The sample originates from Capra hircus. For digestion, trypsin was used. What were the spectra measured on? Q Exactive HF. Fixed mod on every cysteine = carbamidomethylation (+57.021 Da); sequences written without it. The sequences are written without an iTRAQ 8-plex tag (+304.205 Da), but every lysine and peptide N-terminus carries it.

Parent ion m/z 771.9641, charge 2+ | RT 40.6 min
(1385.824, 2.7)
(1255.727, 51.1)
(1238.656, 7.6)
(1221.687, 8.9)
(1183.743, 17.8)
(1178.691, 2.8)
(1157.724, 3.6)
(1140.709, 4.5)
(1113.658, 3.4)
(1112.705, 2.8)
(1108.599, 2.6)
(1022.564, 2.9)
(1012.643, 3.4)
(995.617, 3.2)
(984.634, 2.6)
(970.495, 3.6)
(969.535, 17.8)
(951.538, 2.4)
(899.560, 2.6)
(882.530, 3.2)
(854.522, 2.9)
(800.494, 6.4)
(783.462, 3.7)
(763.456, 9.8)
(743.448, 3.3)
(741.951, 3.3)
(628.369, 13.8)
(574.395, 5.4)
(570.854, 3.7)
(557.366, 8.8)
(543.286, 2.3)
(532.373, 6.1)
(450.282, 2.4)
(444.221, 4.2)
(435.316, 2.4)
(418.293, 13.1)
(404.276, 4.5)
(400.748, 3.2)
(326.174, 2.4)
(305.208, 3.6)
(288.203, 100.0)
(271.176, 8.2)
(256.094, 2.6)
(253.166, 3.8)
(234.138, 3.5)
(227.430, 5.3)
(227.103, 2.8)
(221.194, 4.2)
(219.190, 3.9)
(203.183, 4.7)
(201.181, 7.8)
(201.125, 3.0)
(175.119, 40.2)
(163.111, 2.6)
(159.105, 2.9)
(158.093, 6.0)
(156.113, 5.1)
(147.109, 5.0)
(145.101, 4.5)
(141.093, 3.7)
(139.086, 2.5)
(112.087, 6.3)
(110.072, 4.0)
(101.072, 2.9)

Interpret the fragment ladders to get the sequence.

The neutral mass is 1541.914 Da for the 2+ precursor at m/z 771.9641.

Starting from water plus a proton (19.018), the y series reads from the C-terminus:
y1 175.119: +156.101 = R
y2 288.203: +113.084 = L/I
y(n) 743.448: +455.245 = a stretch that the mass alone does not identify
y(n) 969.535: +226.087 = a gap consistent with E + P
Mass difference, last y ion to MH+: 573.39 = a gap consistent with L/I + R, after taking off the terminal +304.21

The b ions, taken from the N-terminus, build up from a proton (1.007):
b1 418.293: +417.286 = L/I with the terminal +304.21
b2 574.395: +156.102 = R
b4 800.494: +226.099 = a gap consistent with E + P
b5 899.560: +99.066 = V
b6 1012.643: +113.083 = L/I
b7 1140.709: +128.066 = Q
b8 1255.727: +115.018 = D
Going from the last b ion to the whole peptide (MH+ minus water): 269.18 = a gap consistent with L/I + R

Sequence with mass gaps: LR[226.099 Da]VLQDLR. I and L are not distinguished.

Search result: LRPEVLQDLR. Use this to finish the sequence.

Gap 226.099 -> PE (226.095)
Its calculated mass is 1541.920 Da, and the precursor gives 1541.914.

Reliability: near certain
Fragment matches: {"101.072": "imm Q", "112.087": "imm R-NH3", "158.093": "y(1)-NH3", "175.119": "y(1)", "227.103": "int. PE", "271.176": "y(2)-NH3", "288.203": "y(2)", "418.293": "b(1)", "450.282": "b(5)++", "557.366": "b(2)-NH3", "570.854": "b(7)++", "574.395": "b(2)", "628.369": "b(8)++", "743.448": "y(6)", "763.456": "parent-NH3++", "783.462": "b(4)-NH3", "800.494": "b(4)", "882.530": "b(5)-NH3", "899.560": "b(5)", "951.538": "y(8)-H2O", "969.535": "y(8)", "995.617": "b(6)-NH3", "1012.643": "b(6)", "1108.599": "y(9)-NH3", "1112.705": "a(7)", "1140.709": "b(7)", "1255.727": "b(8)"}